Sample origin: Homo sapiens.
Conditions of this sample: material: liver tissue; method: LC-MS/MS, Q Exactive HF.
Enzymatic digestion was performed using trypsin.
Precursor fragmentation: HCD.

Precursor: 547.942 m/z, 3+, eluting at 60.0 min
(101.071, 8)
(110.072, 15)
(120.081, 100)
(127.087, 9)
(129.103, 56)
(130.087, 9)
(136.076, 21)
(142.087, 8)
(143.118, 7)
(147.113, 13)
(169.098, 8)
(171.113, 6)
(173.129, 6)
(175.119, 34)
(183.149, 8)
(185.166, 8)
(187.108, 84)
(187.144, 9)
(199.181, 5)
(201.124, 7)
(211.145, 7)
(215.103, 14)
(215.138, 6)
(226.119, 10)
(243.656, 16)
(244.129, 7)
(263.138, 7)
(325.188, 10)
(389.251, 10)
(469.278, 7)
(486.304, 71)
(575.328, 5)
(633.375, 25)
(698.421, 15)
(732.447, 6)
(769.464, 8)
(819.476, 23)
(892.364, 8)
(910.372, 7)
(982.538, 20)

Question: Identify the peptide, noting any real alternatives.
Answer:
1. DVDSDKYSVFPTLR [firm, 99%]

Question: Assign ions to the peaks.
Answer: y1+ at 175.119 | y3+ at 389.251 | y4+ at 486.304 | y4++ at 243.656 | y5+ at 633.375 | y6+ at 732.447 | y7+ at 819.476 | y8+ at 982.538 | b2+ at 215.103 | y4-NH3+ at 469.278 | b8-H2O+ at 892.364 | a2+ at 187.108 | int. TL-CO at 187.144 | int. TL at 215.138 | int. DK at 244.129 | immonium F at 120.081 | immonium Y at 136.076

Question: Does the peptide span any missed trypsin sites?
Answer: 1, on the C-terminal side of K6.